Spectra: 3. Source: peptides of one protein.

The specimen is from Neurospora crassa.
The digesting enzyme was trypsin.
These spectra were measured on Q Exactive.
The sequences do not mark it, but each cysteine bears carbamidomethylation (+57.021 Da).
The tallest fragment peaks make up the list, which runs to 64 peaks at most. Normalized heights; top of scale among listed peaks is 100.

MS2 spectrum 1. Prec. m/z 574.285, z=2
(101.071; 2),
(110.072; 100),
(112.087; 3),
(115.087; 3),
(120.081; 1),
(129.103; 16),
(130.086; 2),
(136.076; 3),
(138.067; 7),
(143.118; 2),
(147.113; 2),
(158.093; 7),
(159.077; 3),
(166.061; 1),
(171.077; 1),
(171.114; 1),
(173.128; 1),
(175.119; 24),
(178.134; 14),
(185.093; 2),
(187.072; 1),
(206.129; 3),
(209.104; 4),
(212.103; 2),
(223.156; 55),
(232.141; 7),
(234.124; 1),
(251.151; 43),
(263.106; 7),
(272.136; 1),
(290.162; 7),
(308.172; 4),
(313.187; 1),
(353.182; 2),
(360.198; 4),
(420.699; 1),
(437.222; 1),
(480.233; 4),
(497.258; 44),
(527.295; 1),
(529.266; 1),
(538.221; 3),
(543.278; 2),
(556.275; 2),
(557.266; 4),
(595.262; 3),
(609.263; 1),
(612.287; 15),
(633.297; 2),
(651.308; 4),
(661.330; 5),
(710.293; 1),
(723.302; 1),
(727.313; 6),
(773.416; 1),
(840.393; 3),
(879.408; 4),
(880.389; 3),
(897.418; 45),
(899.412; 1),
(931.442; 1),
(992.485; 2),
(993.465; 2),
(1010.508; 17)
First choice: HLGLDDHANR
Chance of being right: 99%
Assignments: H immonium = 110.072, a2+ = 223.156, y8+ = 897.418, y4+ = 497.258, b2+ = 251.151, y1+ = 175.119, y9+ = 1010.508, y5+ = 612.287, b3-H2O+ = 290.162, y1-NH3+ = 158.093, y6+ = 727.313, b3+ = 308.172, b6+ = 651.308, y8-H2O+ = 879.408, y4-NH3+ = 480.233, internal HA = 209.104, y3+ = 360.198, y8-NH3+ = 880.389, y5-NH3+ = 595.262, R-NH3 immonium = 112.087, y7+ = 840.393, y9-H2O+ = 992.485, b6-H2O+ = 633.297, y9-NH3+ = 993.465, internal LG-CO = 143.118, y7++ = 420.699, y2-NH3+ = 272.136, y6-NH3+ = 710.293, internal LG = 171.114

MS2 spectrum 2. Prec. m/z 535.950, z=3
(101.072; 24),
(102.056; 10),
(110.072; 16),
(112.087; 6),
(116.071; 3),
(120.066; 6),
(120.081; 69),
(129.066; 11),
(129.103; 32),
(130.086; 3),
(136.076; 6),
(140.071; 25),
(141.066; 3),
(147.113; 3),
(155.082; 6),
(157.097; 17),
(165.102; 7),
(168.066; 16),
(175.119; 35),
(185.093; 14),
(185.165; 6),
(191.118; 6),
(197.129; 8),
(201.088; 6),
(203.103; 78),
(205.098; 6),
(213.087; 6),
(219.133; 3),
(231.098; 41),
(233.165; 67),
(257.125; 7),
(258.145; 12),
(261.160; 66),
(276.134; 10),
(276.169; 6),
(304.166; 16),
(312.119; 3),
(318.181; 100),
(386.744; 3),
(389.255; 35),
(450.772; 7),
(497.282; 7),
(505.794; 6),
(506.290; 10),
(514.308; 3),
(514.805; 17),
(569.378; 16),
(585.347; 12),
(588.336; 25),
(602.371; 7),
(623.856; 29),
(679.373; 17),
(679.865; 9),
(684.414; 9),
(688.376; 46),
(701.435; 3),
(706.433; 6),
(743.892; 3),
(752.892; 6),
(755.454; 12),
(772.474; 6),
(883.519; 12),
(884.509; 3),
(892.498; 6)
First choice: TEEAFQQAVASLRR
Chance of being right: 99%
Assignments: a2+ = 203.103, F immonium = 120.081, y12++ = 688.376, b2+ = 231.098, y1+ = 175.119, y11++ = 623.856, y10++ = 588.336, Q immonium = 101.072, y12-H2O++ = 679.373, y9++ = 514.805, internal VAS = 258.145, y5-NH3+ = 585.347, y8-NH3+ = 883.519, y7-NH3+ = 755.454, E immonium = 102.056, internal FQ = 276.134, y9-NH3++ = 506.290, y6-NH3+ = 684.414, y12-NH3++ = 679.865, internal QQ = 257.125, y8++ = 450.772, y5+ = 602.371, y7+ = 772.474, y13++ = 752.892, internal EA = 201.088, b2-H2O+ = 213.087, y9-H2O++ = 505.794, R-NH3 immonium = 112.087, y6+ = 701.435, y4-NH3+ = 514.308, y7++ = 386.744, y13-H2O++ = 743.892

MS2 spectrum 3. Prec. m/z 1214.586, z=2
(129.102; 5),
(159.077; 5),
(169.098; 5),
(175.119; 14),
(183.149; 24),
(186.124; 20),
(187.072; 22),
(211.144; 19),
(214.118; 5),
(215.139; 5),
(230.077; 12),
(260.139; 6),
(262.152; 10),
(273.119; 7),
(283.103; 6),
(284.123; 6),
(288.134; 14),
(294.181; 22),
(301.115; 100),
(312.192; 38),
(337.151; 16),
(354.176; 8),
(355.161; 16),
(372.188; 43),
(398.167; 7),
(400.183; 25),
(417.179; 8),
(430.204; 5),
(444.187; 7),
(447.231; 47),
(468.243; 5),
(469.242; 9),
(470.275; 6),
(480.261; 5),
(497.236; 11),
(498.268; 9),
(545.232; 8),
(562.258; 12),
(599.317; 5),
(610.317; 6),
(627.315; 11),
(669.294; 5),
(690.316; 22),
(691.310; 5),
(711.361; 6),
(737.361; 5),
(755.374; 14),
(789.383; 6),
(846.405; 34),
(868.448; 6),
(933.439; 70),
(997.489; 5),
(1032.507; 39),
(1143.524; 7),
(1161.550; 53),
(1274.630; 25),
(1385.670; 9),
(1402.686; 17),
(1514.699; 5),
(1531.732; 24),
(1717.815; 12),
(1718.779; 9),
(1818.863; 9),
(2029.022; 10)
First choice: ADNVPITWEQIEVSGVQDNASR
Chance of being right: 99%
Assignments: b3+ = 301.115, y9+ = 933.439, y11+ = 1161.550, y4+ = 447.231, a4+ = 372.188, y10+ = 1032.507, internal PIT = 312.192, y8+ = 846.405, b4+ = 400.183, y12+ = 1274.630, internal PI-CO = 183.149, y14+ = 1531.732, y6+ = 690.316, internal PIT-H2O = 294.181, b2+ = 187.072, internal NV-CO = 186.124, internal PI = 211.144, y13+ = 1402.686, y1+ = 175.119, internal PITWEQ = 755.374, internal TW = 288.134, y5+ = 562.258, internal DN = 230.077, y15+ = 1717.815, b5+ = 497.236, internal PITWE = 627.315, y2+ = 262.152, y16+ = 1818.863, internal PITW = 498.268, a5+ = 469.242, y13-NH3+ = 1385.670, internal TWE = 417.179, y5-NH3+ = 545.232, internal WEQ = 444.187, a3+ = 273.119, b6+ = 610.317, b7+ = 711.361, b3-H2O+ = 283.103, y7+ = 789.383, internal TW-CO = 260.139, y14-NH3+ = 1514.699, internal NV = 214.118, a2+ = 159.077, y4-NH3+ = 430.204, internal IT = 215.139

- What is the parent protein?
  Isocitrate dehydrogenase [NAD] subunit 1, mitochondrial (tca-6, Q7SFV4).

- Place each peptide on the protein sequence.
  ADNVPITWEQIEVSGVQDNASR (73-94), TEEAFQQAVASLRR (95-108), HLGLDDHANR (336-345).

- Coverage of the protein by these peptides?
  A total of 46 of 385 residues (12%).